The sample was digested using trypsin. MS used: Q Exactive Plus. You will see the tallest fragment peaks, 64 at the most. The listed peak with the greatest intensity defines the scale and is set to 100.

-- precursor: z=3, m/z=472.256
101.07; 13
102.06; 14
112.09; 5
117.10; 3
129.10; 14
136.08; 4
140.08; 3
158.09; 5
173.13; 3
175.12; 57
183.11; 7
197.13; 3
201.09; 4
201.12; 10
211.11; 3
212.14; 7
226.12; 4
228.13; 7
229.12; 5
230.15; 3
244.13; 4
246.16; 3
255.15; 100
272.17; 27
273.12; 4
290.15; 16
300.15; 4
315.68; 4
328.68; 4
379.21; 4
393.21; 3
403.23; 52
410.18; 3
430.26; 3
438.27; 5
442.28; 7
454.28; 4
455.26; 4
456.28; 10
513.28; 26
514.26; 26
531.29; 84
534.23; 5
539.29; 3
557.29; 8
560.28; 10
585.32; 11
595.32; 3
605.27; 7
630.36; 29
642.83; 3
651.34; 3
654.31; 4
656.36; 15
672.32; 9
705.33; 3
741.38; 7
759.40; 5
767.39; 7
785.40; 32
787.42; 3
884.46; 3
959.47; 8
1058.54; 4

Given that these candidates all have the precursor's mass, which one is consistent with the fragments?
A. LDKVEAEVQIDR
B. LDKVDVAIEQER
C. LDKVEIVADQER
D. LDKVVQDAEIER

A (LDKVEAEVQIDR). Matched b and y ions per candidate: 17 for A, 6 for B, 7 for C and 6 for D.

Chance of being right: 99%
Fragment ions:
101.07: imm(Q)
102.06: imm(E)
112.09: imm(R-NH3)
158.09: y1-NH3
175.12: y1
201.09: int(EA)
201.12: a2
211.11: b2-H2O
228.13: int(VQ)
229.12: b2
244.13: int(DK)
273.12: y2-NH3
290.15: y2
300.15: int(VEA)
315.68: y5++
328.68: b6++
393.21: b7++
403.23: y3
438.27: b4-H2O
456.28: b4
513.28: y4-H2O
514.26: y4-NH3
531.29: y4
585.32: b5
630.36: y5
651.34: y11++
656.36: b6
741.38: y6-H2O
759.40: y6
767.39: b7-H2O
785.40: b7
959.47: y8
1058.54: y9